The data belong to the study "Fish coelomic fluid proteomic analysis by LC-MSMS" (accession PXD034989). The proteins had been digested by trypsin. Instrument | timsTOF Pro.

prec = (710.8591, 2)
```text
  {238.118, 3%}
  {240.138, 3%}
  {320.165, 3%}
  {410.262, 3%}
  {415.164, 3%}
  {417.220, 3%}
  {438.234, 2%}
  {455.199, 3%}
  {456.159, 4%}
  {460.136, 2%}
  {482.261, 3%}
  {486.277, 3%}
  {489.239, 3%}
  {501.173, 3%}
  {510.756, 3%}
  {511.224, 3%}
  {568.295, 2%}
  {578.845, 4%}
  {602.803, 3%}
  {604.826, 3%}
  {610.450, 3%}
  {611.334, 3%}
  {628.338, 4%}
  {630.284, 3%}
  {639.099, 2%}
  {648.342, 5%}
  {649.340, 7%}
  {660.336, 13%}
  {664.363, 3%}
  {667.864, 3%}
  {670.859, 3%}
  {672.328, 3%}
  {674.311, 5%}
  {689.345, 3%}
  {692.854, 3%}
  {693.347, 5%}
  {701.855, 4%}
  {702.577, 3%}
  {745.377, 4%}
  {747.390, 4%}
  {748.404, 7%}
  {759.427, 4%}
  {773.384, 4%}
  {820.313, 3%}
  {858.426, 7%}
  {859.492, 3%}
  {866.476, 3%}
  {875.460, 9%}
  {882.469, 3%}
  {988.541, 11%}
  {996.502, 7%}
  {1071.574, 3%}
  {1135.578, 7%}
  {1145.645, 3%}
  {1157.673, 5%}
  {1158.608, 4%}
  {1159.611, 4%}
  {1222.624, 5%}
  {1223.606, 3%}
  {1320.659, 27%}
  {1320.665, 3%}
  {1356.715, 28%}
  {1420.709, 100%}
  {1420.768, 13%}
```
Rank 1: TPSM(ox)LQVSWVEK (high, 99%)
PTMs: oxidation on M4; Molecular formula: C63H101N15O20S; Monoisotopic mass: 1419.7068 Da; Precursor error: -2.2 ppm; Intensity explained: 50%; Cleavages seen: 7 of 11; Protein: Uncharacterized LOC116054692 (LOC116054692, A0A8C9Y2M6); Measured neutral mass: 1419.704 Da; Order taken from the database: S8-K12
Annotation: 1420.709 -> precursor+, 660.336 -> y11++, 988.541 -> y8+, 875.460 -> y7+, 1135.578 -> y9+, 858.426 -> y7-NH3+, 1222.624 -> y10+, 648.342 -> y5+, 674.311 -> b6+, 1159.611 -> y10-CH4SO+ iso1, 773.384 -> b7+, 701.855 -> precursor-H2O++, 628.338 -> y11-CH4SO++, 1158.608 -> y10-CH4SO+, 747.390 -> y6+, 415.164 -> b4-H2O+, 1071.574 -> y9-CH4SO+, 482.261 -> b5-CH4SO+, 602.803 -> y10-H2O++, 438.234 -> y7++, 568.295 -> y9++